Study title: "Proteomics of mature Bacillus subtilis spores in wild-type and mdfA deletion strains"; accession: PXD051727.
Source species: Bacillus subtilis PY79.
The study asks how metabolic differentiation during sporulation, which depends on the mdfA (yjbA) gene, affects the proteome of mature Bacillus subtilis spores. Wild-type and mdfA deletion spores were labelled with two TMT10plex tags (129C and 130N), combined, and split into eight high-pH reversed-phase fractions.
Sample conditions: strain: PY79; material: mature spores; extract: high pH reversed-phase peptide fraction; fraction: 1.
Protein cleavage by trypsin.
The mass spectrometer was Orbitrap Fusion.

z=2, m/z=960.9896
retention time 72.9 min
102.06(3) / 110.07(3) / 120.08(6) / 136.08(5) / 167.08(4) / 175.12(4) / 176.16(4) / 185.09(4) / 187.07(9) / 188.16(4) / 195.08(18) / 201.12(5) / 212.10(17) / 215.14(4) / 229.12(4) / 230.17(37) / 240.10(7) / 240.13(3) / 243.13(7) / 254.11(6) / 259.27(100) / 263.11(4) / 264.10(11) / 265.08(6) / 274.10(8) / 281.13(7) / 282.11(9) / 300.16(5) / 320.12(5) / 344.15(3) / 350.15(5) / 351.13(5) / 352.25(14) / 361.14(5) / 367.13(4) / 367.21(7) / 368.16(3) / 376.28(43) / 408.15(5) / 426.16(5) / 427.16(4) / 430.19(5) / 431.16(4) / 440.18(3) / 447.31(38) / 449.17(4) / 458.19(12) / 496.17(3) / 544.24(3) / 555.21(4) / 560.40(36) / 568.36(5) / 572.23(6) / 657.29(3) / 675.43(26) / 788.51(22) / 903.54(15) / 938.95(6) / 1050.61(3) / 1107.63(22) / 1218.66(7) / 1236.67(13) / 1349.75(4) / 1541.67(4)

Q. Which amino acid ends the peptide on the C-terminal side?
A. Lysine (K)

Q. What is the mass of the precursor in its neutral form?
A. It comes to 1919.965 Da, via (m/z − 1.00728) × 2.

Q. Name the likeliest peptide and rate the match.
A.
1. NPSSGEIEGFDIDIAK(tmt) (0.99)

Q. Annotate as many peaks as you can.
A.
376.28 → y1
447.31 → y2
560.40 → y3
675.43 → y4
788.51 → y5
903.54 → y6
1050.61 → y7
1107.63 → y8
1236.67 → y9
1349.75 → y10
212.10 → b2
572.23 → b6
1218.66 → y9-18
195.08 → b2-17
281.13 → b3-18
282.11 → b3-17
368.16 → b4-18
426.16 → b5-17
555.21 → b6-17
544.24 → a6
167.08 → internal-PS-18
185.09 → internal-PS
187.07 → internal-GE
201.12 → internal-DI-28
215.14 → internal-EI-28
229.12 → internal-DI
243.13 → internal-EI
274.10 → internal-SGE
300.16 → internal-GEI
320.12 → internal-GFD
344.15 → internal-DID
361.14 → internal-SSGE
449.17 → internal-EGFD
458.19 → internal-PSSGE
102.06 → Imm-E
120.08 → Imm-F
230.17 → whole tag

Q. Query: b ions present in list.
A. b2 and b6.

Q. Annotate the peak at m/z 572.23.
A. m/z 572.23 represents b6, namely the first 6 residues (NPSSGE), charge 1+.

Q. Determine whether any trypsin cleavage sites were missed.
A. Missed sites: 0.